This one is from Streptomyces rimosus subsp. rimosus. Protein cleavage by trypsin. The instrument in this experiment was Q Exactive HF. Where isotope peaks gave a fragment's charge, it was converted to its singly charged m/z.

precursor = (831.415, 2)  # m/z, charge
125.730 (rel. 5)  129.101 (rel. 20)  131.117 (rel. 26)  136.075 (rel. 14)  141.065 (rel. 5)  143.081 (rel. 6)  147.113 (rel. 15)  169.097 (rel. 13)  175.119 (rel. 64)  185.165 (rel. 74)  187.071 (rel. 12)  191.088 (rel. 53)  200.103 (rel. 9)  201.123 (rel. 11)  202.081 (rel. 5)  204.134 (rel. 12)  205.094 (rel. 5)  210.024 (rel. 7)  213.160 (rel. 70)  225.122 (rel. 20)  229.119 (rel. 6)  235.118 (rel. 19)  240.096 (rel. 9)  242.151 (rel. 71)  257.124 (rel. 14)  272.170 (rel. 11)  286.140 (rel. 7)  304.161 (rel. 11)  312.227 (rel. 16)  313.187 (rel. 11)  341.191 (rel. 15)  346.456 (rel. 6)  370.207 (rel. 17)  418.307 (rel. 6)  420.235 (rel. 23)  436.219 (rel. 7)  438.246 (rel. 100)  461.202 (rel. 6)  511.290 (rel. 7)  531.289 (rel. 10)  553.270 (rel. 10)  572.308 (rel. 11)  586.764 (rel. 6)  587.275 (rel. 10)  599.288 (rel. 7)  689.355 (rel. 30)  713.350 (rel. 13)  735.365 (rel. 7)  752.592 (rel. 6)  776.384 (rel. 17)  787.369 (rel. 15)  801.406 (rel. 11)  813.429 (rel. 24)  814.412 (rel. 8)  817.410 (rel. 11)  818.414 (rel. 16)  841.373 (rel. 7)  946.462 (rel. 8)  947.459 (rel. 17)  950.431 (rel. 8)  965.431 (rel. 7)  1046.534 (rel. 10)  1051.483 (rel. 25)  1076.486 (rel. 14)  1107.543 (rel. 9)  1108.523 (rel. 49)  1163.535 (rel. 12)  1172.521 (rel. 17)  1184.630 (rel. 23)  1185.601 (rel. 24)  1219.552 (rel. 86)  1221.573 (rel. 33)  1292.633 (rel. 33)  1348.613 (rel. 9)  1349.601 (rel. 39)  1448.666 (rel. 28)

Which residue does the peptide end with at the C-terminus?
Lysine (K).

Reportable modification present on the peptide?
Nope.

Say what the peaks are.
147.11 y1 +K
204.13 y2 +G
341.19 y3 +H
438.25 y4 +P
553.27 y5 +D
787.37 y7 +YA
950.43 y8 +Y
1051.48 y9 +T
1221.57 y11 +GL
1292.63 y12 +A
242.15 b2 +IQ
370.21 b3 +Q
129.10 y1-H2O
420.24 y4-H2O
225.12 b2-NH3
257.12 int. QAG
136.08 imm(Y)

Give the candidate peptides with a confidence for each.
IQQAGLTYYADPHGK (confident)

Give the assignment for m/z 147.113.
The peak at m/z 147.113 comes from y1, that is, the last residue (K), charge 1+.

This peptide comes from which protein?
Glutathione transferase FosA (fosA, A0ABY3Z9X8), residues 79 to 93.

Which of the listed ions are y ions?
y1, y2, y3, y4, y5, y7, y8, y9, y11 and y12.